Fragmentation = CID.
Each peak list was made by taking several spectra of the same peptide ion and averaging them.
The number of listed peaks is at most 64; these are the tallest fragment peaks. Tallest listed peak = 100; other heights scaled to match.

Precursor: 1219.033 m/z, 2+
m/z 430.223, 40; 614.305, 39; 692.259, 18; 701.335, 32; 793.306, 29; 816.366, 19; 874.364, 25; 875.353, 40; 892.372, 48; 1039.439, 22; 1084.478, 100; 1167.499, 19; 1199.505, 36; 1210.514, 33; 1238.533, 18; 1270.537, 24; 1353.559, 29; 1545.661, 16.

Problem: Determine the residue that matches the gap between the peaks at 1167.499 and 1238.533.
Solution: That is a gap of 71.034, so it matches alanine (A) (residue mass 71.037).

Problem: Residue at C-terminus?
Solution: K (lysine).

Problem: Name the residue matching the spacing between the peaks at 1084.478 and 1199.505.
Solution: For a gap of 115.027, the match is aspartate (D), with residue mass 115.027.

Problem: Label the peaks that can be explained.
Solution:
430.223  y4
614.305  y6
701.335  y7
816.366  y8
1084.478  y11
1199.505  y12
1270.537  y13
1545.661  y15
692.259  b5
793.306  b6
892.372  b7
1039.439  b8
1167.499  b9
1238.533  b10
1353.559  b11
874.364  b7-H2O
875.353  b7-NH3
1210.514  precursor-NH3(2+)

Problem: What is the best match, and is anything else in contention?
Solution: {"FWDENTVFQADPGNDSPSPGEK": "firm"}

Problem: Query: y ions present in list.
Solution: y4, y6, y7, y8, y11, y12, y13 and y15.

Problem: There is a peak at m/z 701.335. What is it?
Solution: The peak at m/z 701.335 comes from y7, that is, the last 7 residues (SPSPGEK), charge 1+.